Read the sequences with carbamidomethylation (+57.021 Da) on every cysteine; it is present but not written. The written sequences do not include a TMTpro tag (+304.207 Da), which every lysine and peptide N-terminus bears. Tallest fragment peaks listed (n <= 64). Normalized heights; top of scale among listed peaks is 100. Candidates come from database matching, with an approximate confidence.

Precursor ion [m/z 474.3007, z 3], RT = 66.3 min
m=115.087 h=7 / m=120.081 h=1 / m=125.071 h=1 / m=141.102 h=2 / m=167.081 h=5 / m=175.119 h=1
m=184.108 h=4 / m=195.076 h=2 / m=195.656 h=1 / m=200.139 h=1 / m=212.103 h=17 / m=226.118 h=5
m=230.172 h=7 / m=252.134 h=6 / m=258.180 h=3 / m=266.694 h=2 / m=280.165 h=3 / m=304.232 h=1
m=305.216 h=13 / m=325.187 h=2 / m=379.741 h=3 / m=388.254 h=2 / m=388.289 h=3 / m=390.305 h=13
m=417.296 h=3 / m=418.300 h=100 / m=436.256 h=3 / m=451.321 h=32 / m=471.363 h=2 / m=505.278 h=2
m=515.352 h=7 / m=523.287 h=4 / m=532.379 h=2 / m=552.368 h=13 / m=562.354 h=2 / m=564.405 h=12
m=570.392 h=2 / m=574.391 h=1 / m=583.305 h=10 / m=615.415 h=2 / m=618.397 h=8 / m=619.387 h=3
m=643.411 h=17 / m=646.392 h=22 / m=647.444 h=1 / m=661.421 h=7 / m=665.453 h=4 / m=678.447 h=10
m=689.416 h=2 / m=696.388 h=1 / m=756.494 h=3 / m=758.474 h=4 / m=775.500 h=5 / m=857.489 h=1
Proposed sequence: LPMPNLK, firm
Chemical formula: C53[13C]14H115N11[15N]4O15S
Calculated mass: 1419.8769 Da
Intensity explained: 67%
Backbone bonds with an ion: 6 of 6
Source protein: Methanethiol oxidase (SELENBP1, Q13228)
Protein's organism: Homo sapiens
Order not fixed by the main ion series: none
Peak labels: {"y1": 451.321, "y2": 564.405, "y3": 678.447, "y4": 775.500, "y4^2+": 388.254, "b1": 418.300, "b2": 515.352, "b3": 646.392, "b5": 857.489, "y3-NH3": 661.421, "y4-NH3": 758.474, "y4-NH3^2+": 379.741, "a1": 390.305, "a3": 618.397, "internal-PN-CO": 184.108, "internal-PN": 212.103, "internal-PNL": 325.187, "cleaved tag": 305.216}

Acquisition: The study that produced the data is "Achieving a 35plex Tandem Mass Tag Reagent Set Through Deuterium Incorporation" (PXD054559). Taxon: Homo sapiens. Experimental condition: material: cells. Peptides were generated by digestion with trypsin. MS/MS fragmentation: HCD.